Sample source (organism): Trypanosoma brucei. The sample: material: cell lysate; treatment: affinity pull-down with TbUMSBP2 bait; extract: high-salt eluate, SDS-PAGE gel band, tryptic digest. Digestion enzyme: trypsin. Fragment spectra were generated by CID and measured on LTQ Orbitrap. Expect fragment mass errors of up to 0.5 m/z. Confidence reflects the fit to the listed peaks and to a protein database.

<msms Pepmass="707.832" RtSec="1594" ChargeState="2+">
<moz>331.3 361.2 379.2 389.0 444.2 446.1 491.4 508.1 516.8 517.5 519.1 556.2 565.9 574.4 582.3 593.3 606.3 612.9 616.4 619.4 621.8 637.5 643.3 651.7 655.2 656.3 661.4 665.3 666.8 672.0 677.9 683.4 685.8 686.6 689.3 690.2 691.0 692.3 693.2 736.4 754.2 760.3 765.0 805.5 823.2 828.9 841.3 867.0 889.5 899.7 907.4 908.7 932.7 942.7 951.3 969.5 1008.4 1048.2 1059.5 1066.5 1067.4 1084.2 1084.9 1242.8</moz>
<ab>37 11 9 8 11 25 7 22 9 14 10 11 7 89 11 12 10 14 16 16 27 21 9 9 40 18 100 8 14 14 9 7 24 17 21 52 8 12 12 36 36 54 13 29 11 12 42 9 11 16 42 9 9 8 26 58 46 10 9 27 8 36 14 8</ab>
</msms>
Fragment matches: y7 = 661.4; y6 = 574.4; b10 = 969.5; y8 = 760.3; y10 = 1008.4; y9 = 907.4; b8 = 841.3; b6 = 655.2; y3 or y7^2 = 331.3; b7 = 754.2; b7-H2O = 736.4; b11 = 1084.2; y12^2 = 621.8; b11-H2O = 1066.5; b10-H2O = 951.3; y4 = 446.1; b5 = 508.1; b6+i = 656.3; y5 = 517.5; b8-H2O = 823.2; y6-H2O = 556.2; a4 = 379.2; y7-H2O = 643.3; b11-H2O+i = 1067.4; b4-H2O = 389.0
Leading candidate: GDAYTFVSGADPSK (0.99)
Formula: C62H91N15O23
Intensity explained: 61%
Protein match: Probable eukaryotic initiation factor 4A (Tb08.29O9.160, Q580H2)
Position in protein: 418-431
Protein's organism: Trypanosoma brucei
Precursor neutral mass: 1413.649 Da